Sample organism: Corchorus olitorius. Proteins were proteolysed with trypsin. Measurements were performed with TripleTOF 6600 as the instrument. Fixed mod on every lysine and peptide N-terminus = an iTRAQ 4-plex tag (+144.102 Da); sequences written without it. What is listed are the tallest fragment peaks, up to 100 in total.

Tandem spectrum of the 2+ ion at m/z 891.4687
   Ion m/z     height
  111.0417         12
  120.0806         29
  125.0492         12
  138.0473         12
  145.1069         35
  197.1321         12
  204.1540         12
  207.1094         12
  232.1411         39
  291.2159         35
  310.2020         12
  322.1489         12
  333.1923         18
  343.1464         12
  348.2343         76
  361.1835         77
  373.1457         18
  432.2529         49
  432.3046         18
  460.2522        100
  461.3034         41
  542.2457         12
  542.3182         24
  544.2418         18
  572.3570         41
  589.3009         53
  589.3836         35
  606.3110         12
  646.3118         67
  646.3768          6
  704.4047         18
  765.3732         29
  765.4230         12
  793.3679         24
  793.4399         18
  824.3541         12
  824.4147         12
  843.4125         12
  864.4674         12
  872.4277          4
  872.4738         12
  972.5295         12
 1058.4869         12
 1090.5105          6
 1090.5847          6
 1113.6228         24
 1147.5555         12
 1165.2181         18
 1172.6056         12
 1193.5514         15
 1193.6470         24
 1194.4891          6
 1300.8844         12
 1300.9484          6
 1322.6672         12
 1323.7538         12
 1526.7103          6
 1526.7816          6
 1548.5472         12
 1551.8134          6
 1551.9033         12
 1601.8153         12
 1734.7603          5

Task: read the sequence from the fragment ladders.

For precursor m/z 891.4687 and charge 2+: neutral mass 1780.923 Da.

y ions read from the C-terminal end; the starting point is water plus a proton (19.018):
y1 291.2159: +272.1981 = K(+144.10)
y2 348.2343: +57.0184 = G
y4 589.3836: +241.1493 = a gap that may be L/I + Q (this step gives no order)
y5 704.4047: +115.0211 = D
y? 1193.6470: +489.2423 = a stretch that the mass alone does not identify
Spacing between the final y ion and MH+: 588.28 = a stretch that the mass alone does not identify

b series (read from the N-terminus; start 1.007, a proton):
b1 232.1411: +231.1338 = S with the terminal +144.10
b2 361.1835: +129.0424 = E
b3 460.2522: +99.0687 = V
b4 589.3009: +129.0487 = E
b5 646.3118: +57.0109 = G
b6 793.3679: +147.0561 = F

Across the two ladders, b 793.3679 to the complement of y 704.4047: 285.16 = a gap that may be V + W (this step gives no order)

These singly charged ions give only part of the sequence: SEVEGF[285.16 Da]D[241.1493 Da]GK.

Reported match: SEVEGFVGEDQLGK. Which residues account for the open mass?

VGE accounts for the 285.16 gap (calc. 285.132).
QL accounts for the 241.1493 gap (calc. 241.143).
Whole peptide: calculated 1780.909 Da, measured 1780.923.

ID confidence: 0.99
Assigned peaks: imm(F) 120.0806, tag ion 145.1069, a1 204.1540, b1 232.1411, y1 291.2159, a2 333.1923, y2 348.2343, b2 361.1835, a3 432.2529, b3 460.2522, y4-17 572.3570, b4 589.3009, y4 589.3836, b5 646.3118, y5 704.4047, b6 793.3679, y7-18 872.4738, y8-17 972.5295, b10 1193.5514, y10 1193.6470, y11 1322.6672